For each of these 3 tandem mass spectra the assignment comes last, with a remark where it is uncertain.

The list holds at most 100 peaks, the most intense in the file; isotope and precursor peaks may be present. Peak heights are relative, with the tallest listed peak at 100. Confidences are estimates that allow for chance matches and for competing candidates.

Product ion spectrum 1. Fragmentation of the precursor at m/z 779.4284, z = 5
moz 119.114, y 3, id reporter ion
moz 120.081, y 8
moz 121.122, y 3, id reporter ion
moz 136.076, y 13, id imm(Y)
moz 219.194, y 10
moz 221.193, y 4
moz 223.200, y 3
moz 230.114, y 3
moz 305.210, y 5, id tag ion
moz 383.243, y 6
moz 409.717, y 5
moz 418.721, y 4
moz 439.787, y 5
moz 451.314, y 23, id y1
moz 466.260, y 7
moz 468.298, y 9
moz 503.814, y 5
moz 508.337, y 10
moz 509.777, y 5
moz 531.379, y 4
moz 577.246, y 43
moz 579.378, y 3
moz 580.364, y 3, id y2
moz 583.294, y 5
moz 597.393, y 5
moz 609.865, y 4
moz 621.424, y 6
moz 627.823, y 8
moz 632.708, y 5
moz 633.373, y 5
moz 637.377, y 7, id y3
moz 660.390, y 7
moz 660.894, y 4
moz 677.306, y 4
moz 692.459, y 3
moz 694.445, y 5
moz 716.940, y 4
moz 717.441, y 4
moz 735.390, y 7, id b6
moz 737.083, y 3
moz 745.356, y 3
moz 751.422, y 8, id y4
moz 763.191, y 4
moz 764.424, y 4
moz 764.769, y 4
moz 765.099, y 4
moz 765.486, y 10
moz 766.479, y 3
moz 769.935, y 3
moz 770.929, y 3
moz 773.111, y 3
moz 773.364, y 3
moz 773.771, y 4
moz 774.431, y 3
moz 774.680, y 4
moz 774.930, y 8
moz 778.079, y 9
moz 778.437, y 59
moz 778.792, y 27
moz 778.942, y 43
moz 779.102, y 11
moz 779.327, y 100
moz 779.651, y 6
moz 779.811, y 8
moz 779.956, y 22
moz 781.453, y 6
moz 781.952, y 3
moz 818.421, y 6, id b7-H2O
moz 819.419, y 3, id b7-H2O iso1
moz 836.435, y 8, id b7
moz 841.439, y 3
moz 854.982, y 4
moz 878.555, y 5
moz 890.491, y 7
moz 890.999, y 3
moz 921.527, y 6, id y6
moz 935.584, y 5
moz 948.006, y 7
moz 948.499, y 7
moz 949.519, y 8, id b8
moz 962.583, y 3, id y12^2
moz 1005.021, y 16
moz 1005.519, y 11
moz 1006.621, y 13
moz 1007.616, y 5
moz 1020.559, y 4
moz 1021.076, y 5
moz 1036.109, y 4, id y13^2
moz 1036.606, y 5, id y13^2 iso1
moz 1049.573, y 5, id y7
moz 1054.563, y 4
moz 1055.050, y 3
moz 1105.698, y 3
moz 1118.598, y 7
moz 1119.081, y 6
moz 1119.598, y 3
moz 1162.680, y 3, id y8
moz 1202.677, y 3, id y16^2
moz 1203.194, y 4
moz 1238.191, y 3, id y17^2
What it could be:
  (itraq8)-AGSGSATLSM(ox)AYAGYLFTEK(itraq8)VLQGLNGEK(itraq8) selected as M+1: 0.99

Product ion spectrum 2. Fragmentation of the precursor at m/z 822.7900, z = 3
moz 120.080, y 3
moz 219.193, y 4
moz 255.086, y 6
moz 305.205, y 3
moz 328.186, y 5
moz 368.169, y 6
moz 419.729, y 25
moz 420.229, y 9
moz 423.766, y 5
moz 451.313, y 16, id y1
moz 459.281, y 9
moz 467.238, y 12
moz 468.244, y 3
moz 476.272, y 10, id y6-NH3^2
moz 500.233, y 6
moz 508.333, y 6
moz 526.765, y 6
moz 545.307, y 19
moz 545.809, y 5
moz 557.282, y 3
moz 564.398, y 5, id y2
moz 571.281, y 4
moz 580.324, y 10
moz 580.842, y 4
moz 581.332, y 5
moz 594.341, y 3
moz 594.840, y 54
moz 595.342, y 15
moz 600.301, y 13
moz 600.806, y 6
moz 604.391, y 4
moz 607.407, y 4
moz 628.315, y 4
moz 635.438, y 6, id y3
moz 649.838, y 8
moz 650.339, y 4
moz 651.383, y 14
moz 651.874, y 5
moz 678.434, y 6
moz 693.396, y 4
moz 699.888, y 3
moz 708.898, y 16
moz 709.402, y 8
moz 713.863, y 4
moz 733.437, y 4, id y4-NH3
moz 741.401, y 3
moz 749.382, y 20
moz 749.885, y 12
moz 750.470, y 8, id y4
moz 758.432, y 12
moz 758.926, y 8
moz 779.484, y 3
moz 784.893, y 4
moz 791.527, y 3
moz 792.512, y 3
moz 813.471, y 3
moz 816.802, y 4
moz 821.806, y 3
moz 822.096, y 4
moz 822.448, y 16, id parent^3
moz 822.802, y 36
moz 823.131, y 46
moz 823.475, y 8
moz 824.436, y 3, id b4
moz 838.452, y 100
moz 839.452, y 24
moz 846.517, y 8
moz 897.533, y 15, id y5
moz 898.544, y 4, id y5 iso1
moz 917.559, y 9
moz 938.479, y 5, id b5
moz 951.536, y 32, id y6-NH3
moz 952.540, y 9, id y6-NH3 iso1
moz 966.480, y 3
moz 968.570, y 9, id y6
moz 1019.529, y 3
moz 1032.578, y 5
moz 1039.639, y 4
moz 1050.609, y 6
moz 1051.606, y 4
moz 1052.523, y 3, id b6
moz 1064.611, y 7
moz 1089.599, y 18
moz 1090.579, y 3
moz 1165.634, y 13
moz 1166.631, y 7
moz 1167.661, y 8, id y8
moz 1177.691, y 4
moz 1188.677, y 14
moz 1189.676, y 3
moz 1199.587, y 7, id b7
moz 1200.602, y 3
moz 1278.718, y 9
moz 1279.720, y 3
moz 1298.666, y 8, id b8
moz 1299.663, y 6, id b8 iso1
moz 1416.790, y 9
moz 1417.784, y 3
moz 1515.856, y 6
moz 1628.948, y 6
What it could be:
  (itraq8)-ENYLNNFVQAAFDAIK(itraq8) selected as M+1: 0.99

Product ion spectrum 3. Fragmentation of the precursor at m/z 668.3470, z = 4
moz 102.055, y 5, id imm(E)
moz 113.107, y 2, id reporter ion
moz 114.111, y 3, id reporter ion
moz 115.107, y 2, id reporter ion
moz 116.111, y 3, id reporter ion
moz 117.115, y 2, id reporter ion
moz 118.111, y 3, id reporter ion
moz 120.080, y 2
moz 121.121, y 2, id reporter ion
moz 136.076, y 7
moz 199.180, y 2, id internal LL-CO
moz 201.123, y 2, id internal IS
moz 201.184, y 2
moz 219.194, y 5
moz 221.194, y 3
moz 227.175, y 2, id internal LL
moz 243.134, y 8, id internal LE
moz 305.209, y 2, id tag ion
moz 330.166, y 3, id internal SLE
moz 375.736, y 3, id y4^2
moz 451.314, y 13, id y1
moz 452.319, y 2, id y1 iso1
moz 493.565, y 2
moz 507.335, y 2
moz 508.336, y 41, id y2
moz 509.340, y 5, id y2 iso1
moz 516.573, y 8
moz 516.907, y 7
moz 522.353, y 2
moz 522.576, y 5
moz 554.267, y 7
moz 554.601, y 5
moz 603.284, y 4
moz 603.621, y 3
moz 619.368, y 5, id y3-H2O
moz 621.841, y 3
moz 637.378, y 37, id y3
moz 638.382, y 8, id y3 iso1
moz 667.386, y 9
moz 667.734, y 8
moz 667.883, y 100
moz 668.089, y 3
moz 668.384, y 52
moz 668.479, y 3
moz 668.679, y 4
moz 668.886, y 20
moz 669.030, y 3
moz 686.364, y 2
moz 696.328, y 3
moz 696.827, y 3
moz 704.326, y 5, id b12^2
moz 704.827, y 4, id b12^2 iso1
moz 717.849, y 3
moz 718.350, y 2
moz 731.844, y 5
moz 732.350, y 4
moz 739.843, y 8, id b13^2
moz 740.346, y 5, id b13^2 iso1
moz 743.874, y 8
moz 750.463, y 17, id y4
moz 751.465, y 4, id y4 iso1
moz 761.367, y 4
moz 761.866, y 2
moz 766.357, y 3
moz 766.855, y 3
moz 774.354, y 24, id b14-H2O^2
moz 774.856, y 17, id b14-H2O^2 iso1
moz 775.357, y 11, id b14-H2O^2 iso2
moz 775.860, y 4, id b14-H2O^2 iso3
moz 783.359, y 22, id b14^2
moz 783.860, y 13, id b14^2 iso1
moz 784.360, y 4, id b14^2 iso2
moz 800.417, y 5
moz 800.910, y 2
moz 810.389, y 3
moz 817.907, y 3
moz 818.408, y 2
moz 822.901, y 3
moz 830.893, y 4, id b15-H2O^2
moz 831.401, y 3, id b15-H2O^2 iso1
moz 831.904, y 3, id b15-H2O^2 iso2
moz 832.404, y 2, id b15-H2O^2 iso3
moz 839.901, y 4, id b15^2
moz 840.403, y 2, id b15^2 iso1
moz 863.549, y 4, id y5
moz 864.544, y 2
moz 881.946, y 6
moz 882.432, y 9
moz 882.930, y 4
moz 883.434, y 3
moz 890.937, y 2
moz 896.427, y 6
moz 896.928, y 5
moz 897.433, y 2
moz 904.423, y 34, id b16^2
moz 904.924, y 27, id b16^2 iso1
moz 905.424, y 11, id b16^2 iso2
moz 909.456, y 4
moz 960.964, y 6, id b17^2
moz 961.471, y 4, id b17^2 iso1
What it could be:
  (itraq8)-AGDM(diox)SHISTGGGASLELLEGK(itraq8): 0.80

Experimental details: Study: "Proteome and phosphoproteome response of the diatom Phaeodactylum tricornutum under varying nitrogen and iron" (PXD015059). Species: Phaeodactylum tricornutum. The proteins underwent trypsin digestion. The mass spectrometer was LTQ Orbitrap Velos.